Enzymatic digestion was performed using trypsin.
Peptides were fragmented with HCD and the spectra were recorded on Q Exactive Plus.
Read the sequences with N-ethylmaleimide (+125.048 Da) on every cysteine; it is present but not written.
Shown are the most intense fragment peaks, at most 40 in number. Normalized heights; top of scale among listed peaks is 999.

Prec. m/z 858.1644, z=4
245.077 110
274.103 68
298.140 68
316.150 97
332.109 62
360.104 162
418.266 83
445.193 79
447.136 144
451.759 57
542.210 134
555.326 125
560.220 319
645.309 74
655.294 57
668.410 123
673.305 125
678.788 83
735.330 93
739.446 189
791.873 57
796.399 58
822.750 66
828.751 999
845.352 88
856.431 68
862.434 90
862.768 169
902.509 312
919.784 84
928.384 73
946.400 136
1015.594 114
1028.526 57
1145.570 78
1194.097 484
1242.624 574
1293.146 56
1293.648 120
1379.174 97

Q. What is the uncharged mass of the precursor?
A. In daltons, 3428.628, from (m/z − 1.00728) × 4.

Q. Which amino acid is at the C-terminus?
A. Lysine [K].

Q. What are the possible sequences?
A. LSDEDLGDTPPSFQFSHAECLLYALHTLGK
Confidence in the match: confident
Also possible: none found

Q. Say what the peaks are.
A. internal-DE (245.08), internal-GDT (274.10), b(3)-H2O (298.14), b(3) (316.15), internal-SDE (332.11), internal-DED (360.10), y(4) (418.27), b(4) (445.19), internal-SDED (447.14), y(8)++ (451.76), b(5)-H2O (542.21), y(5) (555.33), b(5) (560.22), a(6) (645.31), b(6)-H2O (655.29), y(6) (668.41), b(6) (673.31), y(7) (739.45), y(20)+++ (796.40), y(21)+++ (828.75), b(8) (845.35), y(22)+++ (862.43), y(22)+++ isotope (862.77), y(8) (902.51), y(24)+++ (919.78), b(9)-H2O (928.38), b(9) (946.40), y(9) (1015.59), y(17)++ (1028.53), y(19)++ (1145.57), y(20)++ (1194.10), y(21)++ (1242.62), y(22)++ (1293.15), y(22)++ isotope (1293.65), y(24)++ (1379.17)

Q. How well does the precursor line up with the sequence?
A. Error +1.5 ppm vs. calculated m/z 858.1631.

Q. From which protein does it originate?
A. Apoptosis inhibitor 5 homolog (cass, Q9V431), residues 330 to 359.

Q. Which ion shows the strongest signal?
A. Peak at m/z 828.751, assigned y(21)+++: the last 21 residues (PPSFQFSHAECLLYALHTLGK), charge 3+.

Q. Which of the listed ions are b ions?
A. b3, b4, b5, b6, b8 and b9.